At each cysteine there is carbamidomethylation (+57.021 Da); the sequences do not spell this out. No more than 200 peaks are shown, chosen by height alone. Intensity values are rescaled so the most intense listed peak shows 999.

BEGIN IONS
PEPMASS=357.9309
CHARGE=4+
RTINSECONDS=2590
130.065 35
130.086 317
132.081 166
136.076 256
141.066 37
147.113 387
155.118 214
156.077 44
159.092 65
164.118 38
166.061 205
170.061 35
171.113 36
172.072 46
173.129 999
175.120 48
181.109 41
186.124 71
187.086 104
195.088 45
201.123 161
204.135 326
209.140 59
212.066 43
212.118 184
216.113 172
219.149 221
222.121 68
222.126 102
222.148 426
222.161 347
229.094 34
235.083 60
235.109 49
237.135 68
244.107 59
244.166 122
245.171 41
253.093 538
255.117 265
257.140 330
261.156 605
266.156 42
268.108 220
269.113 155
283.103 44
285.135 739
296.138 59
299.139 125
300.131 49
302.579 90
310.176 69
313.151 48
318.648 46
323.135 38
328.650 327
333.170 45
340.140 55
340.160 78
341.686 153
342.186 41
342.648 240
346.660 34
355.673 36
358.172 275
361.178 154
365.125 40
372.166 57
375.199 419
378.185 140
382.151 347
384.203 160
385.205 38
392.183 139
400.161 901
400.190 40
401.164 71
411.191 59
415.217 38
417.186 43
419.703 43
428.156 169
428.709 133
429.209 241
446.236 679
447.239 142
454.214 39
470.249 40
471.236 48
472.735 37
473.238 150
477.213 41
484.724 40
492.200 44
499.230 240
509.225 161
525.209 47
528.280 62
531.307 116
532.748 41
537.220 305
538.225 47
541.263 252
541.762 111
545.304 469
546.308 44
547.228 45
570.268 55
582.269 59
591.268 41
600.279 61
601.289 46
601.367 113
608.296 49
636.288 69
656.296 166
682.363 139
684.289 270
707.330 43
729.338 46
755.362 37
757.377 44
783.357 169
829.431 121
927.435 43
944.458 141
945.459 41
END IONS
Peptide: TVFHDFHVANGGK 99%
Calculated monoisotopic mass: 1427.6946 Da; Precursor error: -0.1 ppm; Intensity explained: 45%; Cleavages seen: 11 of 12; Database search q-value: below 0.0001; Observed mass: 1427.694 Da
Peaks accounted for: 147.113 = y1; 204.135 = y2; 261.156 = y3; 375.199 = y4; 446.236 = y5; 545.304 = y6; 682.363 = y7; 341.686 = y7++; 829.431 = y8; 415.217 = y8++; 944.458 = y9; 472.735 = y9++; 541.263 = y10++; 361.178 = y10+++; 201.123 = b2; 600.279 = b5; 130.086 = y1-NH3; 186.124 = y2-H2O; 429.209 = y5-NH3; 528.280 = y6-NH3; 333.170 = y7-NH3++; 927.435 = y9-NH3; 532.748 = y10-NH3++; 582.269 = b5-H2O; 729.338 = b6-H2O; 173.129 = a2; 229.094 = NGG internal; 300.131 = ANGG internal; 384.203 = VFH internal; 400.161 = FHD internal; 499.230 = VFHD internal; 537.220 = HDFH internal; 547.228 = FHDF internal; 342.186 = y7++ iso1; 385.205 = VFH internal iso1; 401.164 = FHD internal iso1; 447.239 = y5 iso1; 538.225 = HDFH internal iso1; 541.762 = y10++ iso1; 546.308 = y6 iso1; 945.459 = y9 iso1
Another precursor seems to contribute: AGWGVMASHR (3+), giving 175.120 = y1; 372.166 = b4; 470.249 = y4; 471.236 = b5; 601.289 = y5; 757.377 = y7

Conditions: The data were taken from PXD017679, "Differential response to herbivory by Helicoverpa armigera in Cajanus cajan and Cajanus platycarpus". Taxon: Cajanus cajan. Experimental condition: material: leaf. Digest: trypsin. Source instrument: Q Exactive HF.